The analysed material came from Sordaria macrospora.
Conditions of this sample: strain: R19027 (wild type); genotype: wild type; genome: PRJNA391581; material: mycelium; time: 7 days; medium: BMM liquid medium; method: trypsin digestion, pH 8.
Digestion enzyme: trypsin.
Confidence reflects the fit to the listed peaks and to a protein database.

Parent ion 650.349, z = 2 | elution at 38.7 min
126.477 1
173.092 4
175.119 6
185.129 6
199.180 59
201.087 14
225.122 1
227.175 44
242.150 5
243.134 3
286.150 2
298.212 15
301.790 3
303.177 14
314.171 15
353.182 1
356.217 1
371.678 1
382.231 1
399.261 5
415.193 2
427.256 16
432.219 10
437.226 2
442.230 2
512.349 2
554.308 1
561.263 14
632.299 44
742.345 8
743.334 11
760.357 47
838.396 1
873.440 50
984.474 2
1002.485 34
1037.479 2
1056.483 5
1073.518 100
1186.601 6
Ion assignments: 175.119 (y1 +R) | 303.177 (y2 +Q) | 432.219 (y3 +E) | 561.263 (y4 +E) | 632.299 (y5 +A) | 760.357 (y6 +Q) | 873.440 (y7 +L) | 437.226 (y7(2+)) | 1002.485 (y8 +E) | 1073.518 (y9 +A) | 1186.601 (y10 +L) | 227.175 (b2 +LL) | 298.212 (b3 +A) | 427.256 (b4 +E) | 286.150 (y2-NH3) | 415.193 (y3-NH3) | 742.345 (y6-H2O) | 743.334 (y6-NH3) | 371.678 (y6-H2O(2+)) | 984.474 (y8-H2O) | 199.180 (a2) | 399.261 (a4) | 173.092 (int AE-CO) | 185.129 (int LA) | 201.087 (int AE) | 225.122 (int EL-H2O) | 242.150 (int LQ) | 243.134 (int EL) | 314.171 (int LAE) | 442.230 (int AELQ)
Candidate: LLAELQAEEQR
Reliability: 0.99
Molecular formula: C55H94N16O20; Share of listed intensity explained: 97%; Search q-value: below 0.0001; Taxon: Sordaria macrospora; Residues whose order the peaks leave open: none